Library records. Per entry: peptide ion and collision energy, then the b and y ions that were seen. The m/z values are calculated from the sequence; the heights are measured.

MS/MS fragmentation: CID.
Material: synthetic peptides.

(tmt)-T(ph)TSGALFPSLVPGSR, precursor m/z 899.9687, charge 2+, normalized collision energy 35
411.184, 12 b1
416.225, 52 y4
512.232, 2 b2
515.294, 11 y5
536.811, 3 y10++
572.330, 1 y11++
599.264, 3 b3
600.840, 2 y12++
628.378, 4 y6
656.285, 7 b4
715.410, 5 y7
727.323, 16 b5
812.462, 100 y8
840.407, 29 b6
959.531, 51 y9
987.475, 52 b7
1072.615, 25 y10
1084.528, 1 b8
1143.652, 10 y11
1200.674, 22 y12
1284.644, 3 b10
1287.706, 21 y13
1383.712, 34 b11
1388.753, 33 y14
1624.818, 1 b14

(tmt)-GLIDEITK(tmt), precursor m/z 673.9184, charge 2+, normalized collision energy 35
287.192, 10 b1
360.229, 1 y4++
376.276, 45 y1
400.276, 27 b2
474.284, 2 y6++
477.323, 23 y2
513.360, 29 b3
530.826, 6 y7++
590.407, 40 y3
628.387, 100 b4
719.450, 66 y4
757.429, 29 b5
834.477, 23 y5
870.513, 20 b6
947.561, 32 y6
971.561, 19 b7
1060.645, 8 y7

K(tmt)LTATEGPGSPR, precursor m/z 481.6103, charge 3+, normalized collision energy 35
175.119, 5 y1
257.143, 22 y5++
272.172, 24 y2
285.653, 4 y6++
286.702, 4 b3++
322.221, 3 b4++
350.175, 4 y7++
359.204, 11 y3
372.744, 14 b5++
400.698, 13 y8++
416.225, 5 y4
436.217, 16 y9++
437.266, 85 b6++
465.777, 100 b7++
471.349, 8 b2
513.278, 46 y5
514.303, 11 b8++
542.814, 3 b9++
543.283, 18 y11++
570.299, 64 y6
572.397, 14 b3
586.330, 35 b10++
634.856, 9 b11++
643.434, 14 b4
699.342, 7 y7
744.482, 1 b5
800.390, 3 y8
873.524, 2 b6
930.546, 6 b7

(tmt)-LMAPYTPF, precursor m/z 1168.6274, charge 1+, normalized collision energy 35
343.254, 2 b1
474.295, 20 b2
545.332, 44 b3
624.303, 4 y5
642.385, 2 b4
695.340, 3 y6
805.448, 25 b5
826.380, 2 y7
906.496, 100 b6

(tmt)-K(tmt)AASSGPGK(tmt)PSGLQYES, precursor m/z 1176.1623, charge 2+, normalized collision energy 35
587.428, 18 b1
639.298, 1 y5
647.846, 1 y10++
658.465, 12 b2
729.502, 11 b3
736.464, 37 b9++
784.990, 3 b10++
811.915, 1 y14++
816.534, 7 b4
828.506, 8 b11++
847.433, 1 y15++
857.017, 18 b12++
880.405, 25 y8
882.952, 2 y16++
903.566, 11 b5
913.559, 29 b13++
960.588, 16 b6
977.588, 51 b14++
1057.641, 3 b7
1059.120, 13 b15++
1114.662, 13 b8
1123.641, 100 b16++
1237.663, 8 y9
1294.684, 2 y10
1391.737, 9 y11
1448.758, 9 y12
1471.920, 48 b9
1535.790, 5 y13
1622.822, 5 y14
1693.859, 3 y15
1764.897, 5 y16